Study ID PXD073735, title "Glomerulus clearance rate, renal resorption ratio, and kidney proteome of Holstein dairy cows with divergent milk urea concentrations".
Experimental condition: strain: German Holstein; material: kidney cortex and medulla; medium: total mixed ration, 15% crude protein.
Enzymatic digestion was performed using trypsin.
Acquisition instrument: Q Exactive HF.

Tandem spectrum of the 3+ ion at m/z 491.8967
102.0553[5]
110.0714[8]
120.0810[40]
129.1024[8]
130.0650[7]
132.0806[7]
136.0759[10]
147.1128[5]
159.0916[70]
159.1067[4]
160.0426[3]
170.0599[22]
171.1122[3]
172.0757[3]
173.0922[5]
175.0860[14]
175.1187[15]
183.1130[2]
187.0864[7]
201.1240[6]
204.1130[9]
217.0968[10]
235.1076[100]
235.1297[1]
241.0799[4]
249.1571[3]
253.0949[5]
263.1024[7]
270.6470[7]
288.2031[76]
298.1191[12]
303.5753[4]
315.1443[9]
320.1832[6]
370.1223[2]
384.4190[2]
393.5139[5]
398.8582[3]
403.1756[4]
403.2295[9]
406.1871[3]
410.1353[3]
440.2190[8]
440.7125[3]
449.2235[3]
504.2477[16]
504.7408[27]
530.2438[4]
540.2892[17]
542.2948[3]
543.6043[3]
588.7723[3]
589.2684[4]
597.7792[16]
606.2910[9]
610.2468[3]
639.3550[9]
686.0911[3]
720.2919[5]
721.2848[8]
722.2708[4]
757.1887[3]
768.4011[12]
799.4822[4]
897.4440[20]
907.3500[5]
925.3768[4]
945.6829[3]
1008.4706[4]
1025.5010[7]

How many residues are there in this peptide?
Peptide length = 11 residues.

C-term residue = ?
R, that is, arginine.

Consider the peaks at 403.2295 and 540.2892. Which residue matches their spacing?
Measured gap 137.0597 versus residue mass 137.0589: a match to histidine (H).

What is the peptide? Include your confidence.
DFWQQ[Deamidated]EVHDIR (prob. 99%)

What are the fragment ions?
  235.1076 a2
  288.2031 y2
  159.0916 Imm-W
  120.0810 Imm-F
  504.7408 y8-NH3 2+
  897.4440 y7
  540.2892 y4
  504.2477 y8-H2O 2+
  597.7792 y9-NH3 2+
  175.1187 y1
  768.4011 y6
  403.2295 y3
  315.1443 internal WQ
  606.2910 y9 2+
  639.3550 y5
  440.2190 y7-H2O 2+
  110.0714 Imm-H
  263.1024 b2
  1025.5010 y8
  270.6470 y4 2+
  320.1832 y5 2+
  102.0553 Imm-E
  253.0949 internal HD
  1008.4706 y8-NH3
  449.2235 y7 2+
  440.7125 y7-NH3 2+

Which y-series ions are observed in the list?
y1, y2, y3, y4, y5, y6, y7, y8 and y9.

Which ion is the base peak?
Ion a2 is the peak at m/z 235.1076: the first 2 residues (DF), charge 1+, minus CO.

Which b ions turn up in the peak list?
b2.

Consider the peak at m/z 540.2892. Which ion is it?
That's y4 at m/z 540.2892, in other words the last 4 residues (HDIR), charge 1+.